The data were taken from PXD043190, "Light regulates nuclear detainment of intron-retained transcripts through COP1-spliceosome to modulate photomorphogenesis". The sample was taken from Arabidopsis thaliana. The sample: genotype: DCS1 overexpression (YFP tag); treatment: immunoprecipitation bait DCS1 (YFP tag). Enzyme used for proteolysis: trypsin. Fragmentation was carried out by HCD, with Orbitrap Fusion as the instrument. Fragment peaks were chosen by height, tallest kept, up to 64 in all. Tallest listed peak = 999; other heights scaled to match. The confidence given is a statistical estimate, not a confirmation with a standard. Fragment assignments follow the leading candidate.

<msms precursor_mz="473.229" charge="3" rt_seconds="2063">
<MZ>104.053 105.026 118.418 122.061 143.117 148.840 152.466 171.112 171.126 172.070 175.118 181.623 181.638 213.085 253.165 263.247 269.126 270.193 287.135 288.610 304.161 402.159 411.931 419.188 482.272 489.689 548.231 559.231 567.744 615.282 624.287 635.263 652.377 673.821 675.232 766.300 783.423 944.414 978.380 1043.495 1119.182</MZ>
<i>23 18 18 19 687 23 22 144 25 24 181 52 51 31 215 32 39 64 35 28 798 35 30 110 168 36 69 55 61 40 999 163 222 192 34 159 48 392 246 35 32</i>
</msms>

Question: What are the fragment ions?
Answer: immonium M at 104.053; a2 at 143.117; b2 at 171.112; y1 at 175.118; internal-PD at 213.085; internal-LR at 270.193; y2-17 at 287.135; y2 at 304.161; y3-17 at 402.159; y3 at 419.188; internal-LRPD at 482.272; y8(2+) at 489.689; y4 at 548.231; y9-17(2+) at 559.231; y9(2+) at 567.744; y10-18(2+) at 615.282; y10(2+) at 624.287; y5 at 635.263; b6 at 652.377; y11(2+) at 673.821; internal-PDMSED at 675.232; y6 at 766.300; b7 at 783.423; y8 at 978.380

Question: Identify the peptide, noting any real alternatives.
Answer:
  AVLRPDMSEDER | 0.99